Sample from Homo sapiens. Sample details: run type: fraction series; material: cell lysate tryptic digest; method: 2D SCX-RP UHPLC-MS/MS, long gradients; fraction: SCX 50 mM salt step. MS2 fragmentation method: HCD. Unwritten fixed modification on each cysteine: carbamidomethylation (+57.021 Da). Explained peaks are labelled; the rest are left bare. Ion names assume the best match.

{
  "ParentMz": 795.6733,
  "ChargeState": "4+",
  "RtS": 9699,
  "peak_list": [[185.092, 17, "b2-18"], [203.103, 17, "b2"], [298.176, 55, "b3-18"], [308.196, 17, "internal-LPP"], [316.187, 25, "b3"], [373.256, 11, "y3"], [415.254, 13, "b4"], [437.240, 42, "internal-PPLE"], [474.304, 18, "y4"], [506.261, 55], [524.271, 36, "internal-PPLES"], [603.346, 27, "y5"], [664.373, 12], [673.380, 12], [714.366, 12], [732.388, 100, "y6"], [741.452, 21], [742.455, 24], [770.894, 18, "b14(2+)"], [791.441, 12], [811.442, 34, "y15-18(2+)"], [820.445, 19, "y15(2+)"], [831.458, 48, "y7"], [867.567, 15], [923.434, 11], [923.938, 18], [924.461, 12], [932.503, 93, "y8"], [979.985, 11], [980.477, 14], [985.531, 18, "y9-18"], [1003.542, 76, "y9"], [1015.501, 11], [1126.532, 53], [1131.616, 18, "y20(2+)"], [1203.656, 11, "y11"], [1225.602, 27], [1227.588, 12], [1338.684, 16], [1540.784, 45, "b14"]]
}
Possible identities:
* TTLVGGPEYVHCLLPPLESLATVEETVVR | 99%
Monoisotopic mass: 3178.6584 Da
Error: +1.8 ppm
Intensity explained: 69%
Organism: Homo sapiens
Measured neutral mass: 3178.664 Da
Order not fixed by the main ion series: G5-Y9, V10-L14, P15-E18, S19-L20, V27-R29